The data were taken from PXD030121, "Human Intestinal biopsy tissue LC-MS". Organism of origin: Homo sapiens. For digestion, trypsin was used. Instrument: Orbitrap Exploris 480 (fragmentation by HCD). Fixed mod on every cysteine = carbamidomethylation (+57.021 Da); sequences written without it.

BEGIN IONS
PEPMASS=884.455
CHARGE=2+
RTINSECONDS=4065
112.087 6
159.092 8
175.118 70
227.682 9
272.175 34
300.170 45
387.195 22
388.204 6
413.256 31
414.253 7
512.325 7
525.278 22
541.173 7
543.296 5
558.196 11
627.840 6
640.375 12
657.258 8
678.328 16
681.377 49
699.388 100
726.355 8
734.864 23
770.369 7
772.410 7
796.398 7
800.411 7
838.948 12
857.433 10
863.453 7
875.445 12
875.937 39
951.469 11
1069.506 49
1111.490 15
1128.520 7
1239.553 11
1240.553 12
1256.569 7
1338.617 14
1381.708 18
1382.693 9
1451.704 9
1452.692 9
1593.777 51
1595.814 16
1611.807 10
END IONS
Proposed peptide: WIIVQCGPDVGRPDR
Probability: 0.99
Other candidates: nothing close
PTMs: only the fixed ones; Calculated mass: 1766.8886 Da; Cleavages seen: 10 of 14; Protein: Transgelin (TAGLN, Q01995); Location: 33-47; Protein's organism: Homo sapiens; Neutral mass: 1766.895 Da; Termini: one end was not made by the enzyme; Stretches of unproven order: W1-I2, P8-D9, V10-G11, P13-D14
Fragment annotation: y6 699.39; y1 175.12; b14 1593.78; b9 1069.51; y6-H2O 681.38; b2 300.17; parent-NH3++ 875.94; a2 272.18; b3 413.26; y13++ 734.86; y3 387.20; int. PDVGR 525.28; b12 1381.71; y12++ 678.33; y10-NH3 1111.49; y12-NH3 1338.62; y11-NH3 13C 1240.55; parent-H2O++ 875.45; b5 640.38; y11-NH3 1239.55; y9-NH3 951.47; b7 857.43; y13-NH3 1451.70; immonium W 159.09; y13-NH3++ 726.36; y10 1128.52; y11 1256.57; b6 800.41; y7-H2O 796.40; b4 512.33; a6 772.41; immonium R-NH3 112.09; y4 543.30